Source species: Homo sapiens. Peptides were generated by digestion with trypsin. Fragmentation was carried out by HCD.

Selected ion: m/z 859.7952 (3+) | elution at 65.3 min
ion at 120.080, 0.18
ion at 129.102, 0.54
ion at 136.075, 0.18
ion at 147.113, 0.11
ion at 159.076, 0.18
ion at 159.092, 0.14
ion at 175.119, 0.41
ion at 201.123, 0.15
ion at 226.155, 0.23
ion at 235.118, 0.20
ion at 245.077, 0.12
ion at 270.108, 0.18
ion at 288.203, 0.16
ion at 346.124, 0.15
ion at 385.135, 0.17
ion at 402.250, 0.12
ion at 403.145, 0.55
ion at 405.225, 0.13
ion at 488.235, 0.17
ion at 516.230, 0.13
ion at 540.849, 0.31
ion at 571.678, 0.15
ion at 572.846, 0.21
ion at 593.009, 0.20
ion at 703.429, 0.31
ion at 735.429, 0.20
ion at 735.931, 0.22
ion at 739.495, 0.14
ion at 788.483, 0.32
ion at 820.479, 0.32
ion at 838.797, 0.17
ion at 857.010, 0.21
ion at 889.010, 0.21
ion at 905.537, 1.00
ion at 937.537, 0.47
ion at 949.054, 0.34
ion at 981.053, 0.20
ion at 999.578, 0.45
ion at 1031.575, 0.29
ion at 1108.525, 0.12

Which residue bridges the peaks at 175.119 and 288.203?
Taking the difference yields 113.084, in agreement with leucine or isoleucine (L/I), residue mass 113.084.

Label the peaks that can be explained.
175.119 is y_1 +R, 288.203 is y_2 +I, 402.250 is y_6^2+, 572.846 is y_9^2+ +LLD, 735.429 is y_12^2+ +PLD, 820.479 is y_14^2+ +GI, 889.010 is y_15^2+ +H, 937.537 is y_16^2+ +P, 981.053 is y_17^2+ +S, 1031.575 is y_18^2+ +T, 159.076 is b_2 +GT, 403.145 is b_4 +ED, 516.230 is b_5 +I, 1108.525 is b_11, 739.495 is y_6-CH4SO, 540.849 is y_9-CH4SO^2+, 703.429 is y_12-CH4SO^2+, 788.483 is y_14-CH4SO^2+, 857.010 is y_15-CH4SO^2+, 905.537 is y_16-CH4SO^2+, 949.054 is y_17-CH4SO^2+, 999.578 is y_18-CH4SO^2+, 270.108 is b_3-H2O, 385.135 is b_4-H2O, 488.235 is a_5, 346.124 is int(TED), 405.225 is int(PHGI), 735.931 is y_12^2+ M+1

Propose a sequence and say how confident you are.
GTEDITSPHGIPLDLLDRVM(+15.99)IIR
Chance of being right: 0.99
Next best: none found